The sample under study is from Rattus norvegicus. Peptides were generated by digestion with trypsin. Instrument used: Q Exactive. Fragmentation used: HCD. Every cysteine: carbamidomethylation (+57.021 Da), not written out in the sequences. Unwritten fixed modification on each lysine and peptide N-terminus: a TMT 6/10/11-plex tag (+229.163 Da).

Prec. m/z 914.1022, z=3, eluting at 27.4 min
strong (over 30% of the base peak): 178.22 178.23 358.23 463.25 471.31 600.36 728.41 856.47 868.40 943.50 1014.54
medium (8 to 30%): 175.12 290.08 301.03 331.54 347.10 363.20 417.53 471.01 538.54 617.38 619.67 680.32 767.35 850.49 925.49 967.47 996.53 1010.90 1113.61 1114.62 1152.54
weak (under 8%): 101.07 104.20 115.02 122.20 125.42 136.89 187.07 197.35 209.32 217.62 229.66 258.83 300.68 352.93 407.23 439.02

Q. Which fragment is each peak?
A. 101.07 Imm-Q | 175.12 y1 | 187.07 internal EG | 290.08 internal CE | 347.10 internal CEG | 358.23 b1 | 363.20 y3 | 471.31 b2 | 600.36 b3 | 680.32 y6 | 728.41 b4 | 767.35 y7 | 856.47 b5 | 868.40 y8 | 925.49 b6-H2O | 943.50 b6 | 967.47 y9 | 996.53 b7-H2O | 1014.54 b7 | 1113.61 b8 | 1152.54 y11

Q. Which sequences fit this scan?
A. QLEQQSAVCEGEGQVTSTSESTR
Match confidence: 99%

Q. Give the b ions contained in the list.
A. b1, b2, b3, b4, b5, b6, b7 and b8.